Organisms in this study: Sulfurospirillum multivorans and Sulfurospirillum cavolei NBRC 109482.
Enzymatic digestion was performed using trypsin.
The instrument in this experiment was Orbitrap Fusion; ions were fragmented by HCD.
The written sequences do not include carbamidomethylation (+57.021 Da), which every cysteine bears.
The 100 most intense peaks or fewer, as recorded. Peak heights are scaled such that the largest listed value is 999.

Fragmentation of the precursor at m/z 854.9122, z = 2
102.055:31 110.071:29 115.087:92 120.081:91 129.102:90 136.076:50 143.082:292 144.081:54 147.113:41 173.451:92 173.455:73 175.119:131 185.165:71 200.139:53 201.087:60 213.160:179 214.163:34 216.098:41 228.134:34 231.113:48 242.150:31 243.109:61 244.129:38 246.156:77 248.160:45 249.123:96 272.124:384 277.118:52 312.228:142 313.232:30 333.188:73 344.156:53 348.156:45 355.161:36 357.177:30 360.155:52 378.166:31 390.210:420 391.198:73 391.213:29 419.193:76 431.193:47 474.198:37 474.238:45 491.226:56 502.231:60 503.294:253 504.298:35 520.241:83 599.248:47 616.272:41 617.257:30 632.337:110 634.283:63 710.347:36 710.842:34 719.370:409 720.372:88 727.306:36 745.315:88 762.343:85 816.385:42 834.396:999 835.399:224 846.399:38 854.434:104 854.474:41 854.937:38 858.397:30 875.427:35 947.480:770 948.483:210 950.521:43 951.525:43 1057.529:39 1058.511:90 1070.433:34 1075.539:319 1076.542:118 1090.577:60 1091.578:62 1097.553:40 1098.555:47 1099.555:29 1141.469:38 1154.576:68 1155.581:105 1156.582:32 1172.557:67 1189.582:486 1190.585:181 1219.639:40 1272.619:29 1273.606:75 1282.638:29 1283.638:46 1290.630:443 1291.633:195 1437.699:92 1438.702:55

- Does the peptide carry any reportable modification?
  No, nothing to report.

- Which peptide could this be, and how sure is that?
  1. AAEFTNQIDSEIGSAR (confidence 0.99)

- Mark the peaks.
  102.06: imm E | 115.09: a2 | 120.08: imm F | 143.08: b2 | 175.12: y1 | 201.09: int. AE | 216.10: int. TN | 231.11: int. FT-H2O | 242.15: int. QI | 243.11: int. NQ | 244.13: a3 | 246.16: y2 | 249.12: int. FT | 272.12: b3 | 277.12: int. EF | 333.19: y3 | 344.16: int. TNQ | 348.16: int. AEF | 357.18: int. QID | 360.16: int. EFT-H2O | 378.17: int. EFT | 390.21: y4 | 391.20: a4 | 391.21: y4 isotope | 419.19: b4 | 491.23: int. FTNQ | 502.23: b5-H2O | 503.29: y5 | 504.30: y5 isotope | 520.24: b5 | 616.27: b6-H2O | 617.26: b6-NH3 | 632.34: y6 | 634.28: b6 | 710.35: y13-H2O++ | 710.84: y13-H2O++ isotope | 719.37: y7 | 720.37: y7 isotope | 745.32: b7-NH3 | 762.34: b7 | 816.39: y8-H2O | 834.40: y8 | 835.40: y8 isotope | 846.40: precursor-NH3++ | 858.40: b8-NH3 | 875.43: b8 | 947.48: y9 | 948.48: y9 isotope | 1057.53: y10-H2O | 1058.51: y10-NH3 | 1075.54: y10 | 1076.54: y10 isotope | 1172.56: y11-NH3 | 1189.58: y11 | 1190.59: y11 isotope | 1272.62: y12-H2O | 1273.61: y12-NH3 | 1290.63: y12 | 1291.63: y12 isotope | 1437.70: y13 | 1438.70: y13 isotope
Probably co-isolated: IVVIQGPNLNM(ox)LSHR/2 at m/z 853.97, with 213.16: b2 | 312.23: b3 | 1097.55: y9 | 1154.58: y10 | 1282.64: y11